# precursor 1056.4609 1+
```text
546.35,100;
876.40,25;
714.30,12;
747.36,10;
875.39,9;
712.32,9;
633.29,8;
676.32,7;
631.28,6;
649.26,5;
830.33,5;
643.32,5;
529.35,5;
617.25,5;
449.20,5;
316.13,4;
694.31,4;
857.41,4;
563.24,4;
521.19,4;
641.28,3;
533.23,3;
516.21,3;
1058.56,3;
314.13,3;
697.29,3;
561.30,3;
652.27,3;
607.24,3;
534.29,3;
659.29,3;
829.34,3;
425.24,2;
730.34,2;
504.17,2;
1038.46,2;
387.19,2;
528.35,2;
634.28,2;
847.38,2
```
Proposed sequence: NLDPNSAYY
Confidence in the match: near certain
Elemental formula: C47H65N11O17
Precursor error: -2.2 ppm
Share of listed intensity explained: 18%
Bonds covered: 6 of 8
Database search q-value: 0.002
Source protein: Pre-mRNA-splicing factor SLU7 (SLU7, O95391)
Species: Homo sapiens
Observed mass: 1055.454 Da
Ions assigned:
ion	m/z
y5	617.25
b6	641.28
b7-18	694.31
y6-17	697.29
b7	712.32
y6	714.30
y7	829.34
a8	847.38
b8	875.39
parent-18	1038.46

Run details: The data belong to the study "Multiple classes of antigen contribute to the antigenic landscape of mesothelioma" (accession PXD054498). The sample under study is from Homo sapiens. Recorded for this sample: material: pleural effusion cells; clinical group: epithelioid malignant pleural mesothelioma; extract: HLA class I peptides (W6/32 immunoprecipitation). No protease was added before measurement. Acquisition instrument: Bruker Daltonics timsTOF series.